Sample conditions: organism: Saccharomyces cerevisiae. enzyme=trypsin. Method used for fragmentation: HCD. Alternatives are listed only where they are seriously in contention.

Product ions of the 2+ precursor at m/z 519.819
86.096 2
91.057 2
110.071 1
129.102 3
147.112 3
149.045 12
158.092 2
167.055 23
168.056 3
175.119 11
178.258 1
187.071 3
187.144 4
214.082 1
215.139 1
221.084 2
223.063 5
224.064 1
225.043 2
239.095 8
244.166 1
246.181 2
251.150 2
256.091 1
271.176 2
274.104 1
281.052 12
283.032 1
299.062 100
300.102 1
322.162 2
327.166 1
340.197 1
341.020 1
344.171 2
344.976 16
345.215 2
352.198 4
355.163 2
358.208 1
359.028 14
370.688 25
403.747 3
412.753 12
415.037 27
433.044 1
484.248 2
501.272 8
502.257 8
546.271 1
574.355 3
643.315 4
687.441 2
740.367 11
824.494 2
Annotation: {"147.11": "y1 +K", "345.22": "y3 +PT", "574.36": "y5 +TK", "687.44": "y6 +L", "824.49": "y7 +H", "412.75": "y7²⁺", "215.14": "b2 +TI", "352.20": "b3 +H", "129.10": "y1-H2O", "403.75": "y7-H2O²⁺", "187.14": "a2", "86.10": "imm(L/I)", "110.07": "imm(H)"}
Proposed sequence: TIHLTKPTK
Certainty: 0.90
Chemical formula: C47H83N13O13 | Monoisotopic mass: 1037.6233 Da | Share of listed intensity explained: 11% | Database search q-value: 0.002 | Observed mass: 1037.623 Da | Order taken from the database: T1-I2, T5-K6, P7-T8